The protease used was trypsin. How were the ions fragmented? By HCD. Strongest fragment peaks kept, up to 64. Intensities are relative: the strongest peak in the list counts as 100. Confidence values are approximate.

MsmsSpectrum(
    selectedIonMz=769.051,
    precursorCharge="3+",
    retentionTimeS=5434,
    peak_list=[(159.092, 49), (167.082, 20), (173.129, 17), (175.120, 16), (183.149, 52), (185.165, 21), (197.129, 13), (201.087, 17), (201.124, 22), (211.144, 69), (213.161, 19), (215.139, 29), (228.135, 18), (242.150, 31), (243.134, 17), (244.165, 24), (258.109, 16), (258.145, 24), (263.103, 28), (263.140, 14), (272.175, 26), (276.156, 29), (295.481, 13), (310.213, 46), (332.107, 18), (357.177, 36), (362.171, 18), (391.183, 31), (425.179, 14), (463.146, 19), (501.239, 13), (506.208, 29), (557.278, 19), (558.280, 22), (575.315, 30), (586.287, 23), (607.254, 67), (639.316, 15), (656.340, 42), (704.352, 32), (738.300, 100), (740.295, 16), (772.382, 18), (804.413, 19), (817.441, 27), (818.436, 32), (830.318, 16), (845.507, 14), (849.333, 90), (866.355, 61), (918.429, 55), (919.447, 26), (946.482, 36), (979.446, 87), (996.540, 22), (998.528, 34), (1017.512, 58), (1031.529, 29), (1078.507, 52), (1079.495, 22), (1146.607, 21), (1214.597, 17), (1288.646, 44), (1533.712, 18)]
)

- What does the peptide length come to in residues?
  Its length is 19 residues.

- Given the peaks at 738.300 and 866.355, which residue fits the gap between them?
  The separation is 128.055, consistent with glutamine (Q) at residue mass 128.059.

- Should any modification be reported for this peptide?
  Modifications to report: none.

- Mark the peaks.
  276.156 y(2)
391.183 y(3)
506.208 y(4)
607.254 y(5)
738.300 y(6)
866.355 y(7)
979.446 y(8)
1078.507 y(9)
1288.646 y(11)
557.278 b(4)
656.340 b(5)
918.429 b(7)
1017.512 b(8)
258.145 y(2)-H2O
849.333 y(7)-NH3
639.316 b(5)-NH3
272.175 a(2)
183.149 int. PL-CO
185.165 int. LV-CO
197.129 int. VP
211.144 int. PL
213.161 int. LV
242.150 int. LQ
258.109 int. QE
263.103 int. FD
310.213 int. VPL
332.107 int. TDD
357.177 int. QEV
362.171 int. VFD
159.092 immonium W

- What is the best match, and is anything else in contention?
  WLQEVFDVPLVIQMTDDEK (confidence 99%)